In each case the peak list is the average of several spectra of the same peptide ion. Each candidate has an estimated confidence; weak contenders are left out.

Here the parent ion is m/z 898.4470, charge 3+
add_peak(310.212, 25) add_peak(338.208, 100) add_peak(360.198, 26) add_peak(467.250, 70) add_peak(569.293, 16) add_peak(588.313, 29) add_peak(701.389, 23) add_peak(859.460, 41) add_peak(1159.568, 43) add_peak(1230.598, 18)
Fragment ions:
y(3) +ANR	360.198
y(5) +DL	588.313
y(6) +I	701.389
y(8) +SA	859.460
y(12)	1159.568
y(13) +A	1230.598
b(3) +Q[Gln->pyro-Glu]LL	338.208
b(4) +E	467.250
a(3)	310.212
PGSEVV internal	569.293
Top candidate: Q[Gln->pyro-Glu]LLELDPGSEVVAEAGDGASAIDLANR
Assignment confidence: good
Close rivals: n/a
PTMs: cyclisation to pyroglutamate on Q1
Elemental formula: C114H185N31O44
Taxon: Escherichia coli

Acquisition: Species sampled: Escherichia coli. Which fragmentation method? HCD.